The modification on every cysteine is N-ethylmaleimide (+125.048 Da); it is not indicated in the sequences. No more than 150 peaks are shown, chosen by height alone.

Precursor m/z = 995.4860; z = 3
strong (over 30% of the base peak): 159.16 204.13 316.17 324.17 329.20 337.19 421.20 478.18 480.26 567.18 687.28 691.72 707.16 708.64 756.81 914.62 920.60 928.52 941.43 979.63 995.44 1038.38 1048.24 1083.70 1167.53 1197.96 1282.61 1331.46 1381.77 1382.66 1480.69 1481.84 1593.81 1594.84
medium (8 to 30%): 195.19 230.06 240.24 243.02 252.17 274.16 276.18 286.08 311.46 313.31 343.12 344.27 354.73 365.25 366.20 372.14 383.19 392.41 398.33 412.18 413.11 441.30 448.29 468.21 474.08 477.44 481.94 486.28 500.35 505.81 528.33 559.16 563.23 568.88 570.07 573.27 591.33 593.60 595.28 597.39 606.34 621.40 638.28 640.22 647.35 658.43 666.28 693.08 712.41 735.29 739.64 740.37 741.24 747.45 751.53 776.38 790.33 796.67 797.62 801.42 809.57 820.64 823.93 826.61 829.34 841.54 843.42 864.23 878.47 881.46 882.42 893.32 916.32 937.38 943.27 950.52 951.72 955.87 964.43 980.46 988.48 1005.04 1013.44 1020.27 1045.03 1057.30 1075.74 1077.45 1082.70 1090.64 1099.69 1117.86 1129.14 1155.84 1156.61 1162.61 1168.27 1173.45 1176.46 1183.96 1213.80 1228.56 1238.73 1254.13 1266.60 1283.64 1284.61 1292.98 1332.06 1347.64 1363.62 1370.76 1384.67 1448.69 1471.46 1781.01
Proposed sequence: (pyro)-QDPPGIDLASVEWLVVDESDKLFEDGK - 99%
Elemental formula: C134H202N30O47
Precursor mass error: +0.8 ppm
Matched intensity: 29%
Bond coverage: 16 of 26
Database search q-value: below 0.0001
Protein match: Probable ATP-dependent RNA helicase DDX52 (DDX52, Q9Y2R4)
Peak annotations: 1381.77 = y12, 1282.61 = y11, 478.18 = b5, 324.17 = b3, 1197.96 = y21²⁺, 1382.66 = y12 iso1, 1167.53 = y10, 421.20 = b4, 1038.38 = y9, 1480.69 = y13, 1331.46 = y24²⁺, 1481.84 = y13 iso1, 1594.84 = y14 iso1, 159.16 = immonium W, 204.13 = y2, 1593.81 = y14, 1083.70 = y19²⁺, 1048.24 = y18²⁺, 687.28 = b13-H2O²⁺, 595.28 = y5, 801.42 = b8-H2O, 1283.64 = y11 iso1, 448.29 = y4, 591.33 = b6, 573.27 = b6-H2O, 354.73 = y6²⁺, 1254.13 = y22²⁺

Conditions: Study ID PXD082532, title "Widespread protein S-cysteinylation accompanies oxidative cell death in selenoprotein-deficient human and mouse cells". Species listed for the study: Homo sapiens and Mus musculus. Sample conditions: extract: in-gel tryptic digest. enzyme=trypsin. MS instrument: Orbitrap Fusion Lumos | fragmentation: HCD. Fragment m/z values are accurate only to about 0.5.